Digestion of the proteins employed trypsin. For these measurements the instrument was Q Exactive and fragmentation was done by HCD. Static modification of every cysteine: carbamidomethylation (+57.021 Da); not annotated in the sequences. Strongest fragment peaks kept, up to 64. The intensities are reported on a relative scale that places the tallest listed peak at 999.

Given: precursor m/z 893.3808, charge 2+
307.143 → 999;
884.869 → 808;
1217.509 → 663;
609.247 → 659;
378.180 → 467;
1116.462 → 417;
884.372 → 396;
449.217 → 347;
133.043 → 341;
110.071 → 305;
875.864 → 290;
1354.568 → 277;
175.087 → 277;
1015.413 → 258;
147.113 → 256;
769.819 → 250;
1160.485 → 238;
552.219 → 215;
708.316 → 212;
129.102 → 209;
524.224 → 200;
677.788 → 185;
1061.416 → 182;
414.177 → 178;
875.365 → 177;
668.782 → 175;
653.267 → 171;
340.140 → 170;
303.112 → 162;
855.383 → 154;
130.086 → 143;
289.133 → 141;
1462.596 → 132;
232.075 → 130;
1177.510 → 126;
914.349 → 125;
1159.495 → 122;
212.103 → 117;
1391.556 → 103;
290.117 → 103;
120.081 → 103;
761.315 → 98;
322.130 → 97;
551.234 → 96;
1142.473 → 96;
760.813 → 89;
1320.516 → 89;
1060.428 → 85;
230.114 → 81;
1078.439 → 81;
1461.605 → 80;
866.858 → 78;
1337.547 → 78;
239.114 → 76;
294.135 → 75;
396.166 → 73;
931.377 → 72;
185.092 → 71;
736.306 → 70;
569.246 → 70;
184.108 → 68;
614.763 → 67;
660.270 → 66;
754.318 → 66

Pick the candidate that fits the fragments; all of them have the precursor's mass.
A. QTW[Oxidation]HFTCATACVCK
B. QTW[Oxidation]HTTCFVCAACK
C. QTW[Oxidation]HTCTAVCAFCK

B

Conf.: 0.90
Marked peaks:
307.14  y2
884.87  precursor-17^2
1217.51  y10
609.25  y5
378.18  y3
1116.46  y9
884.37  precursor-18^2
449.22  y4
133.04  immonium C(cam)
110.07  immonium H
1354.57  y11
1015.41  y8
147.11  y1
769.82  y12-18^2
1160.49  b9-17
552.22  b4-17
708.32  y6
129.10  y1-18
677.79  y11^2
1061.42  b8-17
414.18  b3-18
668.78  y11-18^2
653.27  b5-17
340.14  internal-W[Oxidation]H
303.11  internal-CAA
855.38  y7
130.09  y1-17
289.13  y2-18
1462.60  b12-17
232.08  internal-CA
1177.51  b9
914.35  b7-17
1159.50  b9-18
212.10  b2-18
1391.56  b11-17
290.12  y2-17
120.08  immonium F
551.23  b4-18
1320.52  b10-17
1060.43  b8-18
230.11  b2
1078.44  b8
1461.61  b12-18
1337.55  b10
239.11  internal-HT
931.38  b7
569.25  b4
660.27  b10-18^2
754.32  b6-17